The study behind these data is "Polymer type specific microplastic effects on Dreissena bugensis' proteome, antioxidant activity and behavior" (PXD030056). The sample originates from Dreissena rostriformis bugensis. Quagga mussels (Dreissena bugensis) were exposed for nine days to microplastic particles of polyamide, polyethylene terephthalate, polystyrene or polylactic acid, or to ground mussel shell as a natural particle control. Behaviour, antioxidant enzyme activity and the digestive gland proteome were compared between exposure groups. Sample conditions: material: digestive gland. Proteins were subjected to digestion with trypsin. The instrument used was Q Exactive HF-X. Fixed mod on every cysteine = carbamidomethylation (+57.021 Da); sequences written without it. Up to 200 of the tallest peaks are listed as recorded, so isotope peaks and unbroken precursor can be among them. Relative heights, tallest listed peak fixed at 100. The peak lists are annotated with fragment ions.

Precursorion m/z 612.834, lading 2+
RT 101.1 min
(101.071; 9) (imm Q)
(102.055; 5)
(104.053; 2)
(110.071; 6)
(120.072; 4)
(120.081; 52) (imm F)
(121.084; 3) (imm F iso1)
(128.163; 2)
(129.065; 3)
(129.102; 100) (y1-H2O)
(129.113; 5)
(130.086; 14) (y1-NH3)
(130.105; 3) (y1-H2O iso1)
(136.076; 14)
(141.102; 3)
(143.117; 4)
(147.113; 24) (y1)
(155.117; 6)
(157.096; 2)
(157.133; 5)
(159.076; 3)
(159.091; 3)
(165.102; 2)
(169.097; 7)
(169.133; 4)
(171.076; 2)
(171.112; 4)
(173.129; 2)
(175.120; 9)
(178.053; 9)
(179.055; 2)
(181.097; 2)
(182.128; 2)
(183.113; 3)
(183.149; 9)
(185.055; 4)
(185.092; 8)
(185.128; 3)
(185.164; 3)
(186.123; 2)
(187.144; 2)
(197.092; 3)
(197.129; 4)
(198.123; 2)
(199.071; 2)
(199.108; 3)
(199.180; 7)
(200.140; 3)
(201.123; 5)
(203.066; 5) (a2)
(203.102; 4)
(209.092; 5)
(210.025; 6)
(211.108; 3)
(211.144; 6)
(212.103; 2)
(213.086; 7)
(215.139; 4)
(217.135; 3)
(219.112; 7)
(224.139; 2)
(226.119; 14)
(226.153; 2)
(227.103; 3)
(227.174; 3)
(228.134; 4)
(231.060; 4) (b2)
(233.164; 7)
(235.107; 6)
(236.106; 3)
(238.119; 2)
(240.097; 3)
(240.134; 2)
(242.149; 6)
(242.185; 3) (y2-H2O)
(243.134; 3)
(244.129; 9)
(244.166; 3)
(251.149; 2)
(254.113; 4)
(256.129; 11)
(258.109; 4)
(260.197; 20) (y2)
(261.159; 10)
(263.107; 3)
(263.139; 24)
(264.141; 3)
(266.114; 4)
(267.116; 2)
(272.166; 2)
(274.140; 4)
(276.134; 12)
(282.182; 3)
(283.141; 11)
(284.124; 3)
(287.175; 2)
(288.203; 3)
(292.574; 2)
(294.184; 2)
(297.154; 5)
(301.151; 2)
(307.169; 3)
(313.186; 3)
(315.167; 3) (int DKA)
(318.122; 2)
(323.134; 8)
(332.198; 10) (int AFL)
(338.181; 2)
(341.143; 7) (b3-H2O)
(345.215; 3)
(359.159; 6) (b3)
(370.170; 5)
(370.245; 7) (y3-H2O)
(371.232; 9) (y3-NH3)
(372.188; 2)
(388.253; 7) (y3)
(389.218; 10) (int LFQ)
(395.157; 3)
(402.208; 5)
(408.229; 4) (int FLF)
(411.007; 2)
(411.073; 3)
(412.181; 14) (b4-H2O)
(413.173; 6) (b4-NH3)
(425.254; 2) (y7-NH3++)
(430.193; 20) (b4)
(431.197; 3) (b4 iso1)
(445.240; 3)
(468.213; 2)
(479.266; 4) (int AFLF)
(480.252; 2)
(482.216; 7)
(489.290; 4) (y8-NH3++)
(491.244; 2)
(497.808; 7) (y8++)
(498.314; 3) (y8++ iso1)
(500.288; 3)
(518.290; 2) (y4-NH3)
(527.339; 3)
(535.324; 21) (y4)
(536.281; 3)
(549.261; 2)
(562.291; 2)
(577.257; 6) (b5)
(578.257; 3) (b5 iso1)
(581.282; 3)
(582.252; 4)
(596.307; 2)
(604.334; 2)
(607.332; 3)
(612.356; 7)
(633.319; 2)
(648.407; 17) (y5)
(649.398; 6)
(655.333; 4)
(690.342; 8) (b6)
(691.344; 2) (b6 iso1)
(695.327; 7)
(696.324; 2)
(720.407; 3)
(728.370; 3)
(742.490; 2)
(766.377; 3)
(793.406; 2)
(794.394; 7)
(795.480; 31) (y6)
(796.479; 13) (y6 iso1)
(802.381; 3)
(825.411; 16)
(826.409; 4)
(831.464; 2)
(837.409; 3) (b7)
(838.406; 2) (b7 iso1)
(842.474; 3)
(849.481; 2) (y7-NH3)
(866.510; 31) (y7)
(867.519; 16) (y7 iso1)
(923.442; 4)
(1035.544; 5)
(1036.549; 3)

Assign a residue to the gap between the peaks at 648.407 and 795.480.
Observed 147.073, residue mass 147.068, matched to phenylalanine (F).

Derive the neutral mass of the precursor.
Result 1223.653 Da; calc: (m/z − 1.00728) × 2.

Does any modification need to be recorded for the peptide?
No modification to report.

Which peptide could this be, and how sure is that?
DDKAFLFQLK - secure, 99%